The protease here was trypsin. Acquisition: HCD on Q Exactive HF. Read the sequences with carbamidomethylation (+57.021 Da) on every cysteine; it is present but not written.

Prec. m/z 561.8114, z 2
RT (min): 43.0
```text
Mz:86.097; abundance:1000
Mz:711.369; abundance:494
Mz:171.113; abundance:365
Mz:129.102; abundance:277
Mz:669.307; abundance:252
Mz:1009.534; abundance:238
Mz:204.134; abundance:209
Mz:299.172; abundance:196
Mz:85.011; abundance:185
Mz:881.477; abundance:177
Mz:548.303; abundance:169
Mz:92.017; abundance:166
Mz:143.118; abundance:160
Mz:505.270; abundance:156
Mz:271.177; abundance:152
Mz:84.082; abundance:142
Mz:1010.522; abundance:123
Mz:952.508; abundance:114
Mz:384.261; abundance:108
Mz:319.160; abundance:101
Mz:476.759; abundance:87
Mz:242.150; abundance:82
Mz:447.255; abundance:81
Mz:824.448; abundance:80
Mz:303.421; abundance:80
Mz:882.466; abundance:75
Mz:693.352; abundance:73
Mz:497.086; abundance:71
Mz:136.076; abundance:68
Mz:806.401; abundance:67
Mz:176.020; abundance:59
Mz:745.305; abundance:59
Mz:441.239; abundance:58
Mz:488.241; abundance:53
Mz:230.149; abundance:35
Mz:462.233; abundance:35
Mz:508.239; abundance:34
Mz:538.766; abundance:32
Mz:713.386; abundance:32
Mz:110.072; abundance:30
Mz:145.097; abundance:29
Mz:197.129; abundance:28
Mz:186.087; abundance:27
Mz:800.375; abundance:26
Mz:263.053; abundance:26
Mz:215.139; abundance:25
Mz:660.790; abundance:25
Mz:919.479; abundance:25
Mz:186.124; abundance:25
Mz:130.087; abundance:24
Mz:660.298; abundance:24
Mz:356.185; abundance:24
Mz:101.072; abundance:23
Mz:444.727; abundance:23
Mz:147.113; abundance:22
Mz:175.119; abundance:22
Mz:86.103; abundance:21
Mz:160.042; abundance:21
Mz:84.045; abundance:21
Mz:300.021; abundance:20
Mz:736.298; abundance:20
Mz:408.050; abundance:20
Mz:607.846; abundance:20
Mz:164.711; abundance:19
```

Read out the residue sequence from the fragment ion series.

The precursor m/z of 561.8114 at charge 2+ translates to a neutral mass of 1121.608 Da.

y ladder as read from the C-terminus, with water plus a proton (19.018) as the base:
y1 147.113: +128.095 = K
y2 204.134: +57.021 = G
y3 319.160: +115.026 = D
y4 447.255: +128.095 = K
y5 548.303: +101.048 = T
y6 711.369: +163.066 = Y
y7 824.448: +113.079 = L/I
y8 881.477: +57.029 = G
y9 952.508: +71.031 = A
y10 1009.534: +57.026 = G
MH+ minus the last y ion: 113.08 = L/I

b series (read from the N-terminus; start 1.007, a proton):
b2 171.113: +170.106 = a mass that would fit A + V, or G + L/I
b3 242.150: +71.037 = A
b4 299.172: +57.022 = G
b ion 919.479: +620.307 = a gap that this step does not resolve
(MH+ - H2O) less the final b ion: 185.13 = a mass that would fit G + K

The matched peptide reads IGAGIYTKDGK and has a calculated mass of 1121.608 Da. Note that the steps do not separate L from I.

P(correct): 99%
Interpreted peaks:
mz,ion
147.113,y1
204.134,y2
319.160,y3
447.255,y4
548.303,y5
711.369,y6
356.185,y6 2+
824.448,y7
881.477,y8
441.239,y8 2+
952.508,y9
476.759,y9 2+
1009.534,y10
505.270,y10 2+
171.113,b2
242.150,b3
299.172,b4
919.479,b9
129.102,y1-H2O
130.087,y1-NH3
186.124,y2-H2O
693.352,y6-H2O
143.118,a2
271.177,a4
186.087,int GAG
230.149,int TK
508.239,int YTKD
84.082,imm. K-NH3
86.097,imm. L/I
136.076,imm. Y